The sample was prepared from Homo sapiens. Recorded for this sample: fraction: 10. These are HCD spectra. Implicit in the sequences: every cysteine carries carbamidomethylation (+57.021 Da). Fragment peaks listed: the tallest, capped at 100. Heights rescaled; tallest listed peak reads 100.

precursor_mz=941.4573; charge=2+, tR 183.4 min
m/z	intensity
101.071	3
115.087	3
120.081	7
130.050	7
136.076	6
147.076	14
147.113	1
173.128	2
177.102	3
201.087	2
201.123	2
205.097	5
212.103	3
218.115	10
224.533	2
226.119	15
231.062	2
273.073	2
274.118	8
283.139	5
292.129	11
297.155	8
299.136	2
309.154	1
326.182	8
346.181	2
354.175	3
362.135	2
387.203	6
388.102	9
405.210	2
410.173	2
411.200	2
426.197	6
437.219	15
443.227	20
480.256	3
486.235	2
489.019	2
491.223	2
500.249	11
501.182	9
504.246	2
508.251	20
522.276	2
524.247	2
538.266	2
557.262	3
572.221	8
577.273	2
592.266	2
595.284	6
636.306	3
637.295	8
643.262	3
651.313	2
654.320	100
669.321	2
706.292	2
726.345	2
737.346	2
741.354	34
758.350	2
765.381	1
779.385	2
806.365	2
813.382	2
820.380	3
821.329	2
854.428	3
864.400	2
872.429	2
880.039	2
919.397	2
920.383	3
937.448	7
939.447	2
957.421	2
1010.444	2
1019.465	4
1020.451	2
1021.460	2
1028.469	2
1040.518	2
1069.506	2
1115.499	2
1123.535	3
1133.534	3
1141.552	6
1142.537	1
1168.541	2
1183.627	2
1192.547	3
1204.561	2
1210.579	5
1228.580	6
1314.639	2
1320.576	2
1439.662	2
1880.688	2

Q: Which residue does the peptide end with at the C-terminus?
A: The residue is glutamine (Q).

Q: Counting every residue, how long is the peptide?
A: Its length is 20 residues.

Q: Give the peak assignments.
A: 147.076 is y1 +Q; 218.115 is y2 +A; 443.227 is y4 +PQ; 500.249 is y5 +G; 557.262 is y6 +G; 654.320 is y7 +P; 741.354 is y8 +S; 854.428 is y9 +L; 1314.639 is y15; 205.097 is b2 +GF; 292.129 is b3 +S; 405.210 is b4 +L; 669.321 is b6 +YT; 726.345 is b7 +G; 813.382 is b8 +S; 957.421 is b10 +SG; 1028.469 is b11 +A; 1141.552 is b12 +L; 1228.580 is b13 +S; 1439.662 is b16 +PGG; 130.050 is y1-NH3; 201.087 is y2-NH3; 426.197 is y4-NH3; 637.295 is y7-NH3; 274.118 is b3-H2O; 387.203 is b4-H2O; 651.313 is b6-H2O; 1010.444 is b11-H2O; 1123.535 is b12-H2O; 1210.579 is b13-H2O; 177.102 is a2; 173.128 is internal SL-CO; 201.123 is internal SL; 212.103 is internal PGG; 226.119 is internal PQ; 283.139 is internal GPQ; 297.155 is internal PQA; 299.136 is internal SPGG; 309.154 is internal PGGP; 354.175 is internal GPQA; 508.251 is internal PGGPQA; 101.071 is immonium Q; 120.081 is immonium F; 136.076 is immonium Y

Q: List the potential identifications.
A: GFSLYTGSSGALSPGGPQAQ
Chance of being right: 99%

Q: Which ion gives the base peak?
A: What appears at m/z 654.320 is y7, namely the last 7 residues (PGGPQAQ), charge 1+.

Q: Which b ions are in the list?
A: b2, b3, b4, b6, b7, b8, b10, b11, b12, b13 and b16.

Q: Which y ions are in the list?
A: y1, y2, y4, y5, y6, y7, y8, y9 and y15.